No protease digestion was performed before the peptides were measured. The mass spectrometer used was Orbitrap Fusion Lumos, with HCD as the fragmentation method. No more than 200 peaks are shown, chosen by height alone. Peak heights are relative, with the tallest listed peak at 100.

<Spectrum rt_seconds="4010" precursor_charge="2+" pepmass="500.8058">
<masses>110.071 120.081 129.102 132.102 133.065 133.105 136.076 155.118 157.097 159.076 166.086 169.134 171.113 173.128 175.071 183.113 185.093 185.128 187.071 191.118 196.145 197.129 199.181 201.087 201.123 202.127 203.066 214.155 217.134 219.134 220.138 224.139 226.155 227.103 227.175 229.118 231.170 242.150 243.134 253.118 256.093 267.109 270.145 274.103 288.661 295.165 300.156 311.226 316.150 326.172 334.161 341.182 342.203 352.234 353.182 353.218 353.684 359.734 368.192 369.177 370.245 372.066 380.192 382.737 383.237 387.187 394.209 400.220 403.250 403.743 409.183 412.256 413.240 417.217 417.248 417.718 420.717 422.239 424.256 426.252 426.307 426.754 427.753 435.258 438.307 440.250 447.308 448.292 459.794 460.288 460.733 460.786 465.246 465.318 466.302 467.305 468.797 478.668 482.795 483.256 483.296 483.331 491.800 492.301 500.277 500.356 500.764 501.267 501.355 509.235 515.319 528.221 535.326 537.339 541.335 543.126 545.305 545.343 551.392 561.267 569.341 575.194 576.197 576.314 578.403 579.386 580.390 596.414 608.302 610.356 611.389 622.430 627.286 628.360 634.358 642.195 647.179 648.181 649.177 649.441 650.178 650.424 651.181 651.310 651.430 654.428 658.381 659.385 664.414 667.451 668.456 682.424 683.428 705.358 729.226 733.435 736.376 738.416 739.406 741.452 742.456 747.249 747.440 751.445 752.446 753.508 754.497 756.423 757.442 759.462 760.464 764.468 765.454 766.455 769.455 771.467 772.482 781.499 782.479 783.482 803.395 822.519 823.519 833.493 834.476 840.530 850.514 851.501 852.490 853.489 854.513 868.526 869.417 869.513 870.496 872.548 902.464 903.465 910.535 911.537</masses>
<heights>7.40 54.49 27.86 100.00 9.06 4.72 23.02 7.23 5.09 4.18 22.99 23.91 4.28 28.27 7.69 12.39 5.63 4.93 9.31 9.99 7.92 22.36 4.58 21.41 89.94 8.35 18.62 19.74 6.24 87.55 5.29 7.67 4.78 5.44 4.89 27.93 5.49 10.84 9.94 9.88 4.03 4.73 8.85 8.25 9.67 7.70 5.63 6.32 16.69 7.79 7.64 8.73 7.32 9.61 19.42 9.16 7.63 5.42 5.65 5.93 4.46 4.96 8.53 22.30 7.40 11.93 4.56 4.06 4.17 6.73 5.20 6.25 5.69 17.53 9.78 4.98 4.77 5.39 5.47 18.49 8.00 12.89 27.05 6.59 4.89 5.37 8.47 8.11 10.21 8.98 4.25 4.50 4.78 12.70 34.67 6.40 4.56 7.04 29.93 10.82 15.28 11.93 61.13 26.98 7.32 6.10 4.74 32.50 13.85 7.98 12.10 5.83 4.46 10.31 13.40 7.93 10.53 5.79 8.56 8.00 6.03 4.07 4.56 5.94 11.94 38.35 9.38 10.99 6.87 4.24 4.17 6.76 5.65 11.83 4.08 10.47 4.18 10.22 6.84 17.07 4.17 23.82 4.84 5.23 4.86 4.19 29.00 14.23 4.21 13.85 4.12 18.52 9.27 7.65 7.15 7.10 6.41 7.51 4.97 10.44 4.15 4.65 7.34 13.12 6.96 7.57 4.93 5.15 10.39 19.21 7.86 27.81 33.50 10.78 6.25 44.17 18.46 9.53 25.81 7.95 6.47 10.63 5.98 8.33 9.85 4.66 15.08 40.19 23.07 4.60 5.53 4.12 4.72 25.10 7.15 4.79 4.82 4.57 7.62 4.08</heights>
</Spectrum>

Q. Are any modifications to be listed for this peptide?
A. Modifications to report: none.

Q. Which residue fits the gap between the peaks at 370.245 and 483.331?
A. The match is leucine or isoleucine (L/I): gap 113.086, residue mass 113.084.

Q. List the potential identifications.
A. QLKILADSI
Certainty: 99%
Runners-up: nothing close

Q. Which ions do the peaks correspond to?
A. 132.102 = y1; 133.105 = y1 isotope; 159.076 = int AD-CO; 175.071 = int DS-CO; 185.128 = int LA; 187.071 = int AD; 199.181 = int IL-CO; 201.123 = y2-H2O; 202.127 = y2-H2O isotope; 203.066 = int DS; 214.155 = a2; 219.134 = y2; 220.138 = y2 isotope; 224.139 = b2-H2O; 227.175 = int IL; 242.150 = b2; 256.093 = int ADS-H2O; 274.103 = int ADS; 300.156 = int LAD; 316.150 = y3-H2O; 334.161 = y3; 352.234 = b3-H2O; 353.218 = b3-NH3; 370.245 = b3; 382.737 = b7-H2O++; 383.237 = b7-H2O++ isotope; 387.187 = y4-H2O; 413.240 = int ILAD; 426.252 = b8-H2O++; 426.307 = int KILA; 426.754 = b8-H2O++ isotope; 435.258 = b8++; 465.318 = b4-H2O; 466.302 = b4-NH3; 467.305 = b4-NH3 isotope; 483.331 = b4; 491.800 = precursor-H2O++; 492.301 = precursor-H2O++ isotope; 578.403 = b5-H2O; 579.386 = b5-NH3; 580.390 = b5-NH3 isotope; 596.414 = b5; 649.441 = b6-H2O; 650.424 = b6-NH3; 651.430 = b6-NH3 isotope; 667.451 = b6; 668.456 = b6 isotope; 741.452 = y7-H2O; 742.456 = y7-H2O isotope; 759.462 = y7; 760.464 = y7 isotope; 764.468 = b7-H2O; 765.454 = b7-NH3; 766.455 = b7-NH3 isotope; 782.479 = b7; 783.482 = b7 isotope; 851.501 = b8-H2O; 852.490 = b8-NH3; 853.489 = b8-NH3 isotope; 869.513 = b8; 872.548 = y8

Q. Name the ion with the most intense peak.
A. The ion observed at m/z 132.102 is y1. It represents the last residue (I), charge 1+.

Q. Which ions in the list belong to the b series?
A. b2, b3, b4, b5, b6, b7 and b8.

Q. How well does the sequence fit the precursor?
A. Expected m/z 500.8055; deviation +0.6 ppm.